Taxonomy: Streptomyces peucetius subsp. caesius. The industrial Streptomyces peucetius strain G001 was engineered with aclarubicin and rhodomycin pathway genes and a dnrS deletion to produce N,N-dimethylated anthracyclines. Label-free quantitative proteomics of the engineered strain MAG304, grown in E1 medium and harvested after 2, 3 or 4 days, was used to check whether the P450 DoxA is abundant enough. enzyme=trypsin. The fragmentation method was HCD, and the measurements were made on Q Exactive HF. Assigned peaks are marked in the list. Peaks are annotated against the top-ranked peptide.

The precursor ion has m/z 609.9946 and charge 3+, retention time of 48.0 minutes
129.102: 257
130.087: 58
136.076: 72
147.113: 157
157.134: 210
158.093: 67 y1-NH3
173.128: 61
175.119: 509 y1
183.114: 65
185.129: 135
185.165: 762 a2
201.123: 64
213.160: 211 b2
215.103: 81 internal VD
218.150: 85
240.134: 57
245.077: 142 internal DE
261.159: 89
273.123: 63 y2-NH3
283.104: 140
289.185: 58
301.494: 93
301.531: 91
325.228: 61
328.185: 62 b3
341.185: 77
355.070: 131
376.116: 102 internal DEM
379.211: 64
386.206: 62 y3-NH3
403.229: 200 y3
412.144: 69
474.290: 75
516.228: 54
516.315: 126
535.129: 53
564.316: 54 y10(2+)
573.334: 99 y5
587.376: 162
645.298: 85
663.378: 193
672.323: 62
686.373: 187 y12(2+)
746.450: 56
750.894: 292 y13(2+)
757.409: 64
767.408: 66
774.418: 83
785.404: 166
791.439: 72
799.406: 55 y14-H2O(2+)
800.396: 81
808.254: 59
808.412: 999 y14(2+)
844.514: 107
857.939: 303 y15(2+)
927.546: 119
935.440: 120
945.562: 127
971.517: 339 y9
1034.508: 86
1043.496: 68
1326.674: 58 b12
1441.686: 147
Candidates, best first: {"IVDEMLRPTAEAVLDR": "99%"}
Chemical formula: C78H134N22O26S | Explained intensity: 52% | Bond coverage: 10 of 15 | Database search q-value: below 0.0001 | Precursor neutral mass: 1826.962 Da
Apparently also in the isolation window: IKEEDGIVTGTVIEVVK/3 at m/z 610.35, with 147.11 y1, 474.29 y4, 587.38 y5, 672.32 b6, 785.40 b7, 844.51 y8, 945.56 y9